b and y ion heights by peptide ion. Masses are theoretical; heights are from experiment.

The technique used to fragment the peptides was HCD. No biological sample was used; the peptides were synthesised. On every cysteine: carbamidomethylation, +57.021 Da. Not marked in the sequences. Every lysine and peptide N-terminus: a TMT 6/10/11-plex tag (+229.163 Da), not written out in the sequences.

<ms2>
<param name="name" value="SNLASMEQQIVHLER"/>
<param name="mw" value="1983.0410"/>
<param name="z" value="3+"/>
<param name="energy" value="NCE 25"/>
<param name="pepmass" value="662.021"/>
<ions>
  <peak m_z="653.373" h="100" ion="y5"/>
  <peak m_z="554.305" h="63" ion="y4"/>
  <peak m_z="702.398" h="60" ion="b5"/>
  <peak m_z="766.457" h="54" ion="y6"/>
  <peak m_z="833.439" h="53" ion="b6"/>
  <peak m_z="962.481" h="46" ion="b7"/>
  <peak m_z="894.516" h="45" ion="y7"/>
  <peak m_z="615.366" h="44" ion="b4"/>
  <peak m_z="417.246" h="38" ion="y3"/>
  <peak m_z="784.409" h="28" ion="b12++"/>
  <peak m_z="175.119" h="23" ion="y1"/>
  <peak m_z="905.472" h="23" ion="b14++"/>
  <peak m_z="1090.540" h="23" ion="b8"/>
  <peak m_z="277.656" h="22" ion="y4++"/>
  <peak m_z="1218.599" h="21" ion="b9"/>
  <peak m_z="544.329" h="20" ion="b3"/>
  <peak m_z="304.162" h="15" ion="y2"/>
  <peak m_z="840.951" h="15" ion="b13++"/>
  <peak m_z="327.190" h="14" ion="y5++"/>
  <peak m_z="1022.574" h="14" ion="y8"/>
  <peak m_z="511.791" h="12" ion="y8++"/>
  <peak m_z="1430.751" h="12" ion="b11"/>
  <peak m_z="1151.617" h="11" ion="y9"/>
  <peak m_z="383.732" h="9" ion="y6++"/>
  <peak m_z="447.761" h="9" ion="y7++"/>
  <peak m_z="641.832" h="9" ion="y10++"/>
</ions>
</ms2>

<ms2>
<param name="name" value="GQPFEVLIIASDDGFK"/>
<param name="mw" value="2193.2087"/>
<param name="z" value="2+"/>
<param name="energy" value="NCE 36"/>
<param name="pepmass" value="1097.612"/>
<ions>
  <peak m_z="580.366" h="100" ion="y3"/>
  <peak m_z="415.250" h="96" ion="b2"/>
  <peak m_z="788.414" h="64" ion="b5"/>
  <peak m_z="1000.567" h="59" ion="b7"/>
  <peak m_z="1113.651" h="58" ion="b8"/>
  <peak m_z="887.482" h="51" ion="b6"/>
  <peak m_z="968.489" h="49" ion="y7"/>
  <peak m_z="376.276" h="43" ion="y1"/>
  <peak m_z="1081.573" h="38" ion="y8"/>
  <peak m_z="695.393" h="36" ion="y4"/>
  <peak m_z="1194.657" h="31" ion="y9"/>
  <peak m_z="1226.735" h="29" ion="b9"/>
  <peak m_z="1307.741" h="28" ion="y10"/>
  <peak m_z="1779.973" h="25" ion="y14"/>
  <peak m_z="897.452" h="24" ion="y6"/>
  <peak m_z="287.192" h="23" ion="b1"/>
  <peak m_z="659.371" h="14" ion="b4"/>
  <peak m_z="1406.809" h="12" ion="y11"/>
  <peak m_z="523.344" h="11" ion="y2"/>
  <peak m_z="810.419" h="11" ion="y5"/>
  <peak m_z="1614.858" h="11" ion="b13"/>
  <peak m_z="1297.772" h="10" ion="b10"/>
  <peak m_z="1535.852" h="9" ion="y12"/>
  <peak m_z="512.303" h="4" ion="b3"/>
  <peak m_z="954.519" h="3" ion="y15++"/>
</ions>
</ms2>

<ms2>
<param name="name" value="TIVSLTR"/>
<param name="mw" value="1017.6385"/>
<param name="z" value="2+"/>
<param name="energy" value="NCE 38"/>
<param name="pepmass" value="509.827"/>
<ions>
  <peak m_z="175.119" h="100" ion="y1"/>
  <peak m_z="630.402" h="65" ion="b4"/>
  <peak m_z="543.370" h="41" ion="b3"/>
  <peak m_z="331.218" h="35" ion="b1"/>
  <peak m_z="444.302" h="35" ion="b2"/>
  <peak m_z="743.486" h="26" ion="b5"/>
  <peak m_z="688.435" h="23" ion="y6"/>
  <peak m_z="575.351" h="19" ion="y5"/>
  <peak m_z="844.534" h="15" ion="b6"/>
  <peak m_z="476.283" h="13" ion="y4"/>
  <peak m_z="276.167" h="6" ion="y2"/>
  <peak m_z="389.251" h="4" ion="y3"/>
</ions>
</ms2>

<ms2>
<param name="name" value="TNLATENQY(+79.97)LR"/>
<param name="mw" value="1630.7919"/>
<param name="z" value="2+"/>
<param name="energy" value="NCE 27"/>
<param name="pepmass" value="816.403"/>
<ions>
  <peak m_z="175.119" h="100" ion="y1"/>
  <peak m_z="629.382" h="79" ion="b4"/>
  <peak m_z="558.345" h="67" ion="b3"/>
  <peak m_z="331.218" h="64" ion="b1"/>
  <peak m_z="773.334" h="61" ion="y5"/>
  <peak m_z="445.261" h="60" ion="b2"/>
  <peak m_z="859.472" h="57" ion="b6"/>
  <peak m_z="1003.424" h="49" ion="y7"/>
  <peak m_z="1074.462" h="37" ion="y8"/>
  <peak m_z="730.430" h="36" ion="b5"/>
  <peak m_z="1457.688" h="34" ion="b10"/>
  <peak m_z="902.377" h="22" ion="y6"/>
  <peak m_z="1101.574" h="19" ion="b8"/>
  <peak m_z="1301.589" h="17" ion="y10"/>
  <peak m_z="1344.603" h="17" ion="b9"/>
  <peak m_z="659.291" h="16" ion="y4"/>
  <peak m_z="1187.546" h="16" ion="y9"/>
  <peak m_z="288.203" h="13" ion="y2"/>
</ions>
</ms2>

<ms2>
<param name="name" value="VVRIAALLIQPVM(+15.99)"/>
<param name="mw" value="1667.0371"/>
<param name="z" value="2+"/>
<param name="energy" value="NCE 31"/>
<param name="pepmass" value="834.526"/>
<ions>
  <peak m_z="653.942" h="100" ion="b10++"/>
  <peak m_z="362.174" h="90" ion="y3"/>
  <peak m_z="1306.877" h="40" ion="b10"/>
  <peak m_z="752.003" h="26" ion="b12++"/>
  <peak m_z="166.053" h="25" ion="y1"/>
  <peak m_z="589.913" h="20" ion="b9++"/>
  <peak m_z="1178.819" h="18" ion="b9"/>
  <peak m_z="533.371" h="15" ion="b8++"/>
  <peak m_z="265.122" h="14" ion="y2"/>
  <peak m_z="702.469" h="9" ion="b11++"/>
  <peak m_z="1065.735" h="9" ion="b8"/>
  <peak m_z="490.233" h="8" ion="y4"/>
  <peak m_z="952.651" h="5" ion="b7"/>
  <peak m_z="476.829" h="3" ion="b7++"/>
  <peak m_z="329.239" h="2" ion="b1"/>
  <peak m_z="768.529" h="2" ion="b5"/>
  <peak m_z="839.566" h="2" ion="b6"/>
  <peak m_z="603.317" h="1" ion="y5"/>
  <peak m_z="716.401" h="1" ion="y6"/>
  <peak m_z="1502.998" h="1" ion="b12"/>
</ions>
</ms2>

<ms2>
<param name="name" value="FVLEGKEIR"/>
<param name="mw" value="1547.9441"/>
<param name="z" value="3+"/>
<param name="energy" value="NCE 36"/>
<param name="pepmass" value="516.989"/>
<ions>
  <peak m_z="631.381" h="100" ion="b7++"/>
  <peak m_z="288.203" h="78" ion="y2"/>
  <peak m_z="175.119" h="40" ion="y1"/>
  <peak m_z="416.266" h="28" ion="y5++"/>
  <peak m_z="476.307" h="23" ion="b2"/>
  <peak m_z="566.860" h="22" ion="b6++"/>
  <peak m_z="687.924" h="19" ion="b8++"/>
  <peak m_z="377.239" h="16" ion="b1"/>
  <peak m_z="589.391" h="15" ion="b3"/>
  <peak m_z="586.864" h="14" ion="y8++"/>
  <peak m_z="718.434" h="12" ion="b4"/>
  <peak m_z="537.329" h="8" ion="y7++"/>
  <peak m_z="1073.652" h="4" ion="y7"/>
  <peak m_z="480.787" h="3" ion="y6++"/>
  <peak m_z="831.525" h="3" ion="y5"/>
  <peak m_z="960.568" h="3" ion="y6"/>
  <peak m_z="1172.720" h="2" ion="y8"/>
  <peak m_z="775.455" h="1" ion="b5"/>
</ions>
</ms2>

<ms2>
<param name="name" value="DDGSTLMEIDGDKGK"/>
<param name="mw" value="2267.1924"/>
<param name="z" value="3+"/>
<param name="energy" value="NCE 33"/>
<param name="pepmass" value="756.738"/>
<ions>
  <peak m_z="481.805" h="100" ion="y5++"/>
  <peak m_z="395.781" h="58" ion="y3++"/>
  <peak m_z="460.224" h="26" ion="b2"/>
  <peak m_z="1306.603" h="26" ion="b10"/>
  <peak m_z="818.409" h="17" ion="b6"/>
  <peak m_z="595.861" h="16" ion="y7++"/>
  <peak m_z="904.995" h="15" ion="y13++"/>
  <peak m_z="705.325" h="12" ion="b5"/>
  <peak m_z="433.297" h="11" ion="y2"/>
  <peak m_z="539.319" h="11" ion="y6++"/>
  <peak m_z="1077.630" h="11" ion="y6"/>
  <peak m_z="345.197" h="10" ion="b1"/>
  <peak m_z="949.450" h="10" ion="b7"/>
  <peak m_z="1078.492" h="10" ion="b8"/>
  <peak m_z="376.276" h="9" ion="y1"/>
  <peak m_z="725.902" h="9" ion="y9++"/>
  <peak m_z="1478.652" h="9" ion="b12"/>
  <peak m_z="790.555" h="7" ion="y3"/>
  <peak m_z="453.295" h="3" ion="y4++"/>
  <peak m_z="604.278" h="3" ion="b4"/>
  <peak m_z="660.382" h="3" ion="y8++"/>
  <peak m_z="782.444" h="3" ion="y10++"/>
  <peak m_z="918.458" h="3" ion="b13++"/>
  <peak m_z="962.604" h="3" ion="y5"/>
  <peak m_z="1450.798" h="3" ion="y9"/>
  <peak m_z="832.968" h="2" ion="y11++"/>
</ions>
</ms2>

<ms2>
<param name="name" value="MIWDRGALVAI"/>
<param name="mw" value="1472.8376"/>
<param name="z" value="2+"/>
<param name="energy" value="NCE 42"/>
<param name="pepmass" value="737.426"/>
<ions>
  <peak m_z="361.211" h="100" ion="b1"/>
  <peak m_z="474.295" h="67" ion="b2"/>
  <peak m_z="775.401" h="49" ion="b4"/>
  <peak m_z="699.451" h="46" ion="y7"/>
  <peak m_z="586.826" h="39" ion="b8++"/>
  <peak m_z="530.284" h="34" ion="b7++"/>
  <peak m_z="132.102" h="31" ion="y1"/>
  <peak m_z="203.139" h="28" ion="y2"/>
  <peak m_z="660.374" h="24" ion="b3"/>
  <peak m_z="1000.557" h="22" ion="y9"/>
  <peak m_z="636.360" h="21" ion="b9++"/>
  <peak m_z="466.255" h="18" ion="b5++"/>
  <peak m_z="1113.641" h="14" ion="y10"/>
  <peak m_z="494.765" h="12" ion="b6++"/>
  <peak m_z="1172.645" h="7" ion="b8"/>
  <peak m_z="671.879" h="6" ion="b10++"/>
  <peak m_z="988.524" h="5" ion="b6"/>
  <peak m_z="814.478" h="4" ion="y8"/>
  <peak m_z="1059.561" h="4" ion="b7"/>
  <peak m_z="1271.713" h="2" ion="b9"/>
  <peak m_z="302.207" h="1" ion="y3"/>
</ions>
</ms2>

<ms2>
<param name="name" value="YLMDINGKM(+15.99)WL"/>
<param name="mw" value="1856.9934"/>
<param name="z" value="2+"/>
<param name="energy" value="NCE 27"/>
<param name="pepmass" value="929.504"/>
<ions>
  <peak m_z="752.385" h="100" ion="b4"/>
  <peak m_z="879.496" h="50" ion="y5"/>
  <peak m_z="863.957" h="48" ion="b10++"/>
  <peak m_z="770.917" h="47" ion="b9++"/>
  <peak m_z="393.234" h="43" ion="b1"/>
  <peak m_z="506.318" h="34" ion="b2"/>
  <peak m_z="865.469" h="34" ion="b5"/>
  <peak m_z="1106.623" h="33" ion="y7"/>
  <peak m_z="697.399" h="30" ion="b8++"/>
  <peak m_z="637.358" h="23" ion="b3"/>
  <peak m_z="993.539" h="19" ion="y6"/>
  <peak m_z="979.512" h="16" ion="b6"/>
  <peak m_z="1352.690" h="15" ion="y9"/>
  <peak m_z="1221.650" h="10" ion="y8"/>
  <peak m_z="1465.774" h="9" ion="y10"/>
</ions>
</ms2>

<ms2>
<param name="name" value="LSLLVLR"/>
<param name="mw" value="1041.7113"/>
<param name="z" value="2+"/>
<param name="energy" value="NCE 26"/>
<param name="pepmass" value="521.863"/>
<ions>
  <peak m_z="175.119" h="100" ion="y1"/>
  <peak m_z="755.523" h="80" ion="b5"/>
  <peak m_z="868.607" h="57" ion="b6"/>
  <peak m_z="656.454" h="41" ion="b4"/>
  <peak m_z="700.472" h="32" ion="y6"/>
  <peak m_z="343.254" h="26" ion="b1"/>
  <peak m_z="500.355" h="14" ion="y4"/>
  <peak m_z="543.370" h="14" ion="b3"/>
  <peak m_z="430.286" h="6" ion="b2"/>
  <peak m_z="288.203" h="5" ion="y2"/>
  <peak m_z="613.440" h="5" ion="y5"/>
  <peak m_z="387.271" h="2" ion="y3"/>
</ions>
</ms2>